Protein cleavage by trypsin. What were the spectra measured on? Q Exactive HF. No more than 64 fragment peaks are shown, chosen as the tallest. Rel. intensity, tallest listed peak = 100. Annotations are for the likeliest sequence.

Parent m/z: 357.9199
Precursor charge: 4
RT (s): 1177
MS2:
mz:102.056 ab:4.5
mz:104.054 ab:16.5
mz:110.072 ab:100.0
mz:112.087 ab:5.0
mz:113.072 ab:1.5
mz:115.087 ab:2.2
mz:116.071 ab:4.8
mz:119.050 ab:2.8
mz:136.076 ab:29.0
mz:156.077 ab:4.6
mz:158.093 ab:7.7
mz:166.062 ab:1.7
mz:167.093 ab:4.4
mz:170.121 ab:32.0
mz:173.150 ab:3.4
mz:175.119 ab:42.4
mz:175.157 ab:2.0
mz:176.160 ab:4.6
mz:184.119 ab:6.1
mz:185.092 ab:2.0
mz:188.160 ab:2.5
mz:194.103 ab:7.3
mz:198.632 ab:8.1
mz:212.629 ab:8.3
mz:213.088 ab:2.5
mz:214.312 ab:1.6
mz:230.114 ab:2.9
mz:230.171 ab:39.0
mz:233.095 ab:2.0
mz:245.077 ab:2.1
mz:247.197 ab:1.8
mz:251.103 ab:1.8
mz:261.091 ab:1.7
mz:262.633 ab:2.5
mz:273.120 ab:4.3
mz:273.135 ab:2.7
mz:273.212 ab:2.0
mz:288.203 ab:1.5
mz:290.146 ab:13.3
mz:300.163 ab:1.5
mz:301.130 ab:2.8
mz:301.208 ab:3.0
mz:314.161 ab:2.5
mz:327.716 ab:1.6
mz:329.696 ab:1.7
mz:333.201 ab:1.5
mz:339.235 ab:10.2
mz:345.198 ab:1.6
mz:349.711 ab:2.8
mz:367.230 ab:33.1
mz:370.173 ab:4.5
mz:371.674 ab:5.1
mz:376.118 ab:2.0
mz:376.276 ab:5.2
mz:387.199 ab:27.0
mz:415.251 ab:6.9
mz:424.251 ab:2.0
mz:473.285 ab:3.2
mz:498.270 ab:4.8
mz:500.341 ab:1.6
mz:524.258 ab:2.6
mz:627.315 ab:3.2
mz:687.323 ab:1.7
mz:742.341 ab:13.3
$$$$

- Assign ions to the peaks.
  110.072 H immonium, 175.119 y1, 230.171 tag ion, 367.230 b1, 136.076 Y immonium, 387.199 y3, 104.054 M immonium, 290.146 y2, 742.341 b4, 339.235 a1, 158.093 y1-NH3, 194.103 y3^2+, 184.119 b1^2+, 371.674 b4^2+, 112.087 R-NH3 immonium, 498.270 b2, 370.173 y3-NH3, 102.056 E immonium, 273.120 y2-NH3, 627.315 b3, 301.130 int YH, 273.135 int YH-CO, 524.258 y4, 262.633 y4^2+, 314.161 b3^2+, 213.088 int PD, 245.077 int ED, 185.092 int PD-CO, 376.118 int MED, 233.095 int ME-CO, 261.091 int ME, 687.323 y5

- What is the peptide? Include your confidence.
  1. [TMT6plex]-HMEDYHPDR - 0.99

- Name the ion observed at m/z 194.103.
  The peak at m/z 194.103 comes from y3^2+, that is, the last 3 residues (PDR), charge 2+.

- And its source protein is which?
  Rho guanine nucleotide exchange factor 7 (Arhgef7, Q9ES28), residues 402 to 410.

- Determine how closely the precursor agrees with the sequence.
  Calc. m/z 357.9186, error +3.5 ppm.

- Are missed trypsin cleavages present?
  No, none.